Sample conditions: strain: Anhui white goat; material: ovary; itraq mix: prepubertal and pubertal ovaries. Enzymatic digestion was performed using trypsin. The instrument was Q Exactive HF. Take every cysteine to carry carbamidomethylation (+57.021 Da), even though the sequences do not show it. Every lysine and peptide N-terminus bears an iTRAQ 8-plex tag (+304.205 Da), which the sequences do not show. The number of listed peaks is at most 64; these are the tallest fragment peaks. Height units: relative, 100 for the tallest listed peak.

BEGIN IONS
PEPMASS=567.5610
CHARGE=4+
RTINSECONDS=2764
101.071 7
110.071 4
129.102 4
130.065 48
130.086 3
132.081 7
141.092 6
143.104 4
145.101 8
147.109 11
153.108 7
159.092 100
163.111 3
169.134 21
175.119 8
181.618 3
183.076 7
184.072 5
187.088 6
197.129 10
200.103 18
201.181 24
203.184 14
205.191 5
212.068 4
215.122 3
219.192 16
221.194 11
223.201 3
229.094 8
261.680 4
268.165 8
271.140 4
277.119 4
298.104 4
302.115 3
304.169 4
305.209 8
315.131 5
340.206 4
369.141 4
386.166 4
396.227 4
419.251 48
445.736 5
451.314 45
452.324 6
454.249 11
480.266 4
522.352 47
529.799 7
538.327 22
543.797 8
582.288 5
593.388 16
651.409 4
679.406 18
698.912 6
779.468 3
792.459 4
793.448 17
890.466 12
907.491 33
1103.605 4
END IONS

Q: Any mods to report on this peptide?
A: No modifications to list.

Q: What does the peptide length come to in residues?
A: Its length is 15 residues.

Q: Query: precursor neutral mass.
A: 2266.215 Da, calculated as (m/z − 1.00728) × 4.

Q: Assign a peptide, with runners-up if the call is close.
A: NFINNPVAQADWAAK (high, 99%)

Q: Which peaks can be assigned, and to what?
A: 101.071 Q immonium | 159.092 W immonium | 169.134 int. PV-CO | 197.129 int. PV | 200.103 int. AQ | 229.094 int. NN | 261.680 y2++ | 268.165 int. PVA | 271.140 int. AQA | 305.209 cleaved tag | 386.166 int. AQAD | 419.251 b1 | 451.314 y1 | 522.352 y2 | 538.327 a2 | 582.288 int. PVAQAD | 593.388 y3 | 651.409 a3 | 679.406 b3 | 779.468 y4 | 793.448 b4 | 890.466 b5-NH3 | 907.491 b5 | 1103.605 b7

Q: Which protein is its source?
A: Myosin-11 (MYH11, A0A452E5B5), residues 19 to 33 (not unique: other genes encoding it, 1).